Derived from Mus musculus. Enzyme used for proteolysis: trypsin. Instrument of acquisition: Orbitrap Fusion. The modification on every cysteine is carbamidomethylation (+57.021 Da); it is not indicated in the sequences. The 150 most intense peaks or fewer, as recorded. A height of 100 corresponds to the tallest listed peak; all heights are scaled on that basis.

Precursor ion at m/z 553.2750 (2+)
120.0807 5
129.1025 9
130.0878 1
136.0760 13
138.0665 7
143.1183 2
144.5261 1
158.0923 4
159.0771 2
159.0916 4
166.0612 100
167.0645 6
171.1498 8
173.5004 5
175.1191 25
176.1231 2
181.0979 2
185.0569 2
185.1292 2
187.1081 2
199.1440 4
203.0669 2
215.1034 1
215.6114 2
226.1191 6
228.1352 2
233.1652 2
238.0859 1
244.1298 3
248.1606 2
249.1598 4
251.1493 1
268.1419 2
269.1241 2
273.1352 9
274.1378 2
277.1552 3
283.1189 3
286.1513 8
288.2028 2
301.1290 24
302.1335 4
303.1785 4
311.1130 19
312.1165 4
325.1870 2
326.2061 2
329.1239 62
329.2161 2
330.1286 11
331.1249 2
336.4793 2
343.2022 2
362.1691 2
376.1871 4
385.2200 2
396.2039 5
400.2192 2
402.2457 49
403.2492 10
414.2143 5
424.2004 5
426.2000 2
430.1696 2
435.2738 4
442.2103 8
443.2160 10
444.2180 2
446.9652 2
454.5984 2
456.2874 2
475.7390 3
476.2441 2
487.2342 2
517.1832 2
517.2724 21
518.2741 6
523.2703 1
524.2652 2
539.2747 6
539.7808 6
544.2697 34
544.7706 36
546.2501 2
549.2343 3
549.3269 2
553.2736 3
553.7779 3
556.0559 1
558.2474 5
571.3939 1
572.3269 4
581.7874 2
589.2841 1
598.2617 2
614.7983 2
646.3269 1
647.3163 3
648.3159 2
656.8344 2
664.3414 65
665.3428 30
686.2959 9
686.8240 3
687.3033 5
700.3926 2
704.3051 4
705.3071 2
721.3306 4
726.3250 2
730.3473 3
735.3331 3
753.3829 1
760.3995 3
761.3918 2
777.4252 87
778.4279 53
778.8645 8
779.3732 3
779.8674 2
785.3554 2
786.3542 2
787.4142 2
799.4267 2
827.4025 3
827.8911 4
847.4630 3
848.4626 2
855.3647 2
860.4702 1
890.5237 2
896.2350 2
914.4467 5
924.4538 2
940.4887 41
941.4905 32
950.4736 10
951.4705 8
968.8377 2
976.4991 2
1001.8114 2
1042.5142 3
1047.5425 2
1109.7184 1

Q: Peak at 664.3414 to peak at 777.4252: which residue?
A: The two peaks differ by 113.0838; this matches leucine or isoleucine (L/I), residue mass 113.0841.

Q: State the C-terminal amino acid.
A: It is arginine (R).

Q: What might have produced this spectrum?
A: [+27.9949]-HYLFDVQR 90%

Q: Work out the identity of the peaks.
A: immonium F = 120.0807; immonium Y = 136.0760; a1 = 138.0665; y1-17 = 158.0923; b1 = 166.0612; b1 M+1 = 167.0645; y1 = 175.1191; y1 M+1 = 176.1231; int(DV-28) = 187.1081; int(DV) = 215.1034; int(VQ) = 228.1352; int(YL-28) = 249.1598; int(YL) = 277.1552; y2-17 = 286.1513; a2 = 301.1290; a2 M+1 = 302.1335; y2 = 303.1785; b2-18 = 311.1130; b2-18 M+1 = 312.1165; b2 = 329.1239; b2 M+1 = 330.1286; int(FDV) = 362.1691; int(LFD) = 376.1871; y3-17 = 385.2200; y3 = 402.2457; y3 M+1 = 403.2492; a3 = 414.2143; b3-18 = 424.2004; b3 = 442.2103; y4 = 517.2724; y4 M+1 = 518.2741; parent-18(2+) = 544.2697; parent-18(2+) M+1 = 544.7706; parent(2+) = 553.2736; parent(2+) M+1 = 553.7779; y5-18 = 646.3269; y5-17 = 647.3163; y5-17 M+1 = 648.3159; y5 = 664.3414; y5 M+1 = 665.3428; b5-18 = 686.2959; b5-18 M+1 = 687.3033; b5 = 704.3051; b5 M+1 = 705.3071; y6-17 = 760.3995; y6 = 777.4252; y6 M+1 = 778.4279; b6-18 = 785.3554; y7 = 940.4887; y7 M+1 = 941.4905

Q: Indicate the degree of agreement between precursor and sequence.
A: Error +0.2 ppm vs. calculated m/z 553.2749.

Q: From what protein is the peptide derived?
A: ATP synthase peripheral stalk subunit b, mitochondrial (Atp5pb, Q9CQQ7), residues 164 to 171.

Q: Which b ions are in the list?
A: b1, b2, b3 and b5.

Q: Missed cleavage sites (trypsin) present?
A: No missed cleavages.